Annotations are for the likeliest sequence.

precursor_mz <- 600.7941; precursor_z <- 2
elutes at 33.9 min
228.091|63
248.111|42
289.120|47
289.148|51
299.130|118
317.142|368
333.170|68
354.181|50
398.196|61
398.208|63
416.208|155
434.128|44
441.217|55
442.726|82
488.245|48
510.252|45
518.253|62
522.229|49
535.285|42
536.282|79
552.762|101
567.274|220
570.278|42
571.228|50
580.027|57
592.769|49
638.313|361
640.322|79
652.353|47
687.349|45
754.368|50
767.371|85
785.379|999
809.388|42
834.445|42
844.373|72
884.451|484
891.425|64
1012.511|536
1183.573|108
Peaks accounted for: y3 at 333.17; y5 at 567.27; y6 at 638.31; y7 at 785.38; y8 at 884.45; y8++ at 442.73; y10 at 1012.51; b4 at 317.14; b5 at 416.21; y7-H2O at 767.37; b4-H2O at 299.13; b5-H2O at 398.21; a4 at 289.15
Match: STGAVFASFADK
Confidence in the match: 90%
Chemical formula: C54H81N13O18
Monoisotopic mass: 1199.5823 Da
Precursor mass error: -7.2 ppm
Explained intensity: 70%
Source protein: TetR family transcriptional regulator (CCNA_00769, A0A0H3C4K4)
Precursor neutral mass: 1199.574 Da

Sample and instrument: Source species: Caulobacter vibrioides NA1000. The sample: strain: NA1000; medium: PYE. The proteins underwent trypsin digestion. The measurements were made on timsTOF Pro.